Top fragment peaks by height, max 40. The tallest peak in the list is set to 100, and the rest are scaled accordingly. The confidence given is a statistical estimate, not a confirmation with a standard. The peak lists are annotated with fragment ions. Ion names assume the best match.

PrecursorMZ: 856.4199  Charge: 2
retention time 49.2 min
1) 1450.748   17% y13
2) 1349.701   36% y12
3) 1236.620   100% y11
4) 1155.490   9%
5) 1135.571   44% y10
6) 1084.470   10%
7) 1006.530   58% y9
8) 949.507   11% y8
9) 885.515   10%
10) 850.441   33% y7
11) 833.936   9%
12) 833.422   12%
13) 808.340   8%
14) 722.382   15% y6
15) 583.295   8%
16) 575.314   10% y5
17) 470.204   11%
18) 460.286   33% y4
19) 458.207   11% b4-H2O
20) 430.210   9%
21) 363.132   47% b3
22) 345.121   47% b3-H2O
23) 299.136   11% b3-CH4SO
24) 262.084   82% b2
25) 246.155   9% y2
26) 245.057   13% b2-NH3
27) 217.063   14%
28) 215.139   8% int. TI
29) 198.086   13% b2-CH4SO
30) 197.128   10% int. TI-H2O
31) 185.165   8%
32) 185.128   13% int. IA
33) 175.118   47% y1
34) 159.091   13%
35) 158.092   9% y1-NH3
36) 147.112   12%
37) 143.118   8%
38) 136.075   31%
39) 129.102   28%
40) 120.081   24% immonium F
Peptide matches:
  M[Oxidation]NTITEGVQFDTIAR | 99%
Molecular formula: C72H118N20O26S
Error: +0.3 ppm
Species: Phaeodactylum tricornutum
Neutral mass: 1710.825 Da
Residues the ladder does not order: M1-N2, T12-I13

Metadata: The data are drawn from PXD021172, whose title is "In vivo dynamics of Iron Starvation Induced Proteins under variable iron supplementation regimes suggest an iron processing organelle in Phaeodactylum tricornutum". Biological source: Phaeodactylum tricornutum. The sample: material: cells. Digestion was done with trypsin. Instrument of acquisition: Q Exactive Plus.